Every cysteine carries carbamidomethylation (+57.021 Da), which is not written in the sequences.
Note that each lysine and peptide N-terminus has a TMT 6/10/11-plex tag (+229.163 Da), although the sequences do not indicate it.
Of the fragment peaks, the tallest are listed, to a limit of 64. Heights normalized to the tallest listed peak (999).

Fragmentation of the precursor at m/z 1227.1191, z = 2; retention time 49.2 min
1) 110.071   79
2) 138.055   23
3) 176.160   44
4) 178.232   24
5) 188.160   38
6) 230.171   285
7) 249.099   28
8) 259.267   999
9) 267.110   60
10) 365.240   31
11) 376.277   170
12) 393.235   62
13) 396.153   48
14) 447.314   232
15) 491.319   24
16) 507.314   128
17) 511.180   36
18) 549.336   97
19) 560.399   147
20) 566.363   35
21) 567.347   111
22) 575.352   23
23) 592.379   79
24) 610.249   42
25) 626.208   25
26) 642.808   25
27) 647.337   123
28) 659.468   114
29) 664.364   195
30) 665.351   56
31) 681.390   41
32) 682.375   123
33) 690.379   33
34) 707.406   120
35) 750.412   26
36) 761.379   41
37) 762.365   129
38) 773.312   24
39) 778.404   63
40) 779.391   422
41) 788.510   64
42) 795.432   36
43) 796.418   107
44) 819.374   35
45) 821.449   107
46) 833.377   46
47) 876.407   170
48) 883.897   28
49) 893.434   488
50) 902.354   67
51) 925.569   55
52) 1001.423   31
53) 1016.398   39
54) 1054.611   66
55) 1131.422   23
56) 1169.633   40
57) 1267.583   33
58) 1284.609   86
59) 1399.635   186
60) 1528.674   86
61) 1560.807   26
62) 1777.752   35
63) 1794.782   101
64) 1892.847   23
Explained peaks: {"b5": 893.434, "intact tag": 230.171, "y2": 447.314, "b3": 664.364, "b9": 1399.635, "y1": 376.277, "b5-NH3": 876.407, "y3": 560.399, "b3-NH3": 647.337, "y4": 659.468, "b12": 1794.782, "b2": 549.336, "b8": 1284.609, "b10": 1528.674, "immonium H": 110.071, "y7": 1054.611, "y5": 788.510, "b4": 778.404, "b1": 393.235, "int. EH": 267.110, "y6": 925.569, "int. EHE": 396.153, "b11²⁺": 833.377, "b4-NH3": 761.379, "y8": 1169.633, "int. DEHE": 511.180, "b12-NH3": 1777.752, "y10-H2O²⁺": 690.379, "b8-NH3": 1267.583, "a1": 365.240, "int. EH-H2O": 249.099, "y11": 1560.807, "a4": 750.412, "b8²⁺": 642.808}
Best hit: YRDNN[Deamidated]YLDDEHEVIAK
Est. probability: 55%
Other contenders: YRDN[Deamidated]NYLDDEHEVIAK [45%]
Same sequence; the site is what is uncertain.
Protein match: Spore coat protein E (cotE, P14016)
Location: 91-106
Protein's organism: Bacillus subtilis

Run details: Source species: Bacillus subtilis PY79. For digestion, trypsin was used. These spectra were measured on Orbitrap Fusion.